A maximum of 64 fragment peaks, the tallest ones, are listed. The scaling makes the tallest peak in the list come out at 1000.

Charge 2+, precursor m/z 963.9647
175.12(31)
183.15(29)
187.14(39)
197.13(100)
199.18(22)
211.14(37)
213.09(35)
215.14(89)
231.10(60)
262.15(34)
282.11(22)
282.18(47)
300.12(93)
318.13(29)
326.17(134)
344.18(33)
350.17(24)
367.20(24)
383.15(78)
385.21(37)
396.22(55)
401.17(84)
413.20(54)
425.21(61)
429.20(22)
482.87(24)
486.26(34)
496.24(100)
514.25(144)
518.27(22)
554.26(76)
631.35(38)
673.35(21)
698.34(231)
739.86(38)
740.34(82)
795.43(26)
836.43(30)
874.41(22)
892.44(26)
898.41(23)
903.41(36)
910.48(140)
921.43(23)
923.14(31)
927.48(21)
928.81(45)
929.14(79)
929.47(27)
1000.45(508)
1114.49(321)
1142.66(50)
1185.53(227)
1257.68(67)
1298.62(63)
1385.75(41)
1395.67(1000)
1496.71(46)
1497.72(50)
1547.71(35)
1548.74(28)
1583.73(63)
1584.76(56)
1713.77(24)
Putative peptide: ITESTPLANPYWEYSR (confidence 0.99)
Calculated monoisotopic mass: 1925.9159 Da
Precursor mass error: -0.6 ppm
Matched intensity: 75%
Bonds covered: 14 of 15
Protein match: SDR family oxidoreductase (WMQ36_17300, A0ABV1D8M0)
Protein positions: 109-124
Observed mass: 1925.915 Da
Order not shown by the fragments: I1-T2
Interpreted peaks: y1 at 175.12 | internal-PL-28 at 183.15 | a2 at 187.14 | b2-18 at 197.13 | internal-PL at 211.14 | internal-TE-18 at 213.09 | b2 at 215.14 | internal-TE at 231.10 | y2 at 262.15 | internal-PLA at 282.18 | internal-TES-18 at 300.12 | internal-TES at 318.13 | b3-18 at 326.17 | b3 at 344.18 | internal-PLAN at 396.22 | b4-18 at 413.20 | y3 at 425.21 | b5-18 at 514.25 | y4 at 554.26 | y11^2 at 698.34 | y12-18^2 at 739.86 | y5 at 740.34 | b8-18 at 795.43 | y15-18^2 at 898.41 | y6 at 903.41 | b9 at 927.48 | y7 at 1000.45 | y8 at 1114.49 | y9 at 1185.53 | y10 at 1298.62 | y11 at 1395.67 | y12 at 1496.71 | y12+i at 1497.72 | y13 at 1583.73

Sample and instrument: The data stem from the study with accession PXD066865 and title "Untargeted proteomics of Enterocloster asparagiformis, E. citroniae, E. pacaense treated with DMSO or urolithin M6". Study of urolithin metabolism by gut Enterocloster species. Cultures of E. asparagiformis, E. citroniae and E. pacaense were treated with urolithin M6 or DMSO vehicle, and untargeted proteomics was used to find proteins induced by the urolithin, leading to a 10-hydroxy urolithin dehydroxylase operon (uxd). Experimental condition: material: cell lysate; treatment: vehicle (DMSO); time: 4 h. Protease for the digest: trypsin. Acquisition instrument: Orbitrap Fusion.